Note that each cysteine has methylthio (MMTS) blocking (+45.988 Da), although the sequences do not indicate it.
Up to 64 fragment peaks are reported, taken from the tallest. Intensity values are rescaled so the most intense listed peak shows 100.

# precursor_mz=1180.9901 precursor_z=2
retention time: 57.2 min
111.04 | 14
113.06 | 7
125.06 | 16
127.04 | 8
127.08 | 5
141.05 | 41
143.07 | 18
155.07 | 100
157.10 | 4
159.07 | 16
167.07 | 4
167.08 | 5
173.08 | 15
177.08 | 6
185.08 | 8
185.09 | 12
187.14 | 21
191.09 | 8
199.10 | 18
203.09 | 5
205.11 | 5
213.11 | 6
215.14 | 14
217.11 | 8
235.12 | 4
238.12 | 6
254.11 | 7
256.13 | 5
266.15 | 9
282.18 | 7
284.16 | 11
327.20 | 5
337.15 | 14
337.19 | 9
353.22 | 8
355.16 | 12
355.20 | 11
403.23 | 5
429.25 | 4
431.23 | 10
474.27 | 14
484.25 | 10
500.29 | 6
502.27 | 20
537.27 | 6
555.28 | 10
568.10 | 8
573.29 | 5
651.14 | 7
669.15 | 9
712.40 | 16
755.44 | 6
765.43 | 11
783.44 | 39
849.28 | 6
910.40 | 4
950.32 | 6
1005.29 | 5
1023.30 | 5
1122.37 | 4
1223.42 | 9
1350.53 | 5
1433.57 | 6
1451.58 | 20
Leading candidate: APSVFPLAPCCGDTPSSTVTLGC
Confidence in the match: good
Chemical formula: C98H157N23O32S6
Monoisotopic mass: 2359.9689 Da
Explained intensity: 34%
Backbone bonds with an ion: 7 of 22
Specificity: one end was not made by the enzyme
Matched peaks: 238.12 [b(3)-H2O] | 256.13 [b(3)] | 266.15 [int PSV-H2O] | 282.18 [int PLA] | 284.16 [int PSV] | 327.20 [a(4)] | 337.19 [b(4)-H2O] | 355.20 [b(4)] | 429.25 [int FPLA] | 431.23 [int PSVF] | 474.27 [a(5)] | 484.25 [b(5)-H2O] | 502.27 [b(5)] | 568.10 [int PCCGD] | 573.29 [int PSSTVT] | 669.15 [int PCCGDT] | 712.40 [b(7)] | 755.44 [a(8)] | 765.43 [b(8)-H2O] | 783.44 [b(8)] | 910.40 [y(9)] | 1350.53 [b(13)] | 1433.57 [b(14)-H2O] | 1451.58 [b(14)]

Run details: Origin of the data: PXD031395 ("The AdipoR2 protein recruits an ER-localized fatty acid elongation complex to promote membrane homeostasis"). The study covers Caenorhabditis elegans and Homo sapiens. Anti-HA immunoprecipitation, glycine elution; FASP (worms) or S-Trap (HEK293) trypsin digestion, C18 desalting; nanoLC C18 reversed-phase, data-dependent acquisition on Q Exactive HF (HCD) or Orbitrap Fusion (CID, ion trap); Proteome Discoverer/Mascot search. Recorded for this sample: strain: HEK293; material: cells; genotype: HA::AdipoR2 stable expression; extract: anti-HA immunoprecipitate; method: Q Exactive HF, HCD. The protease here was trypsin. Fragmentation type: HCD.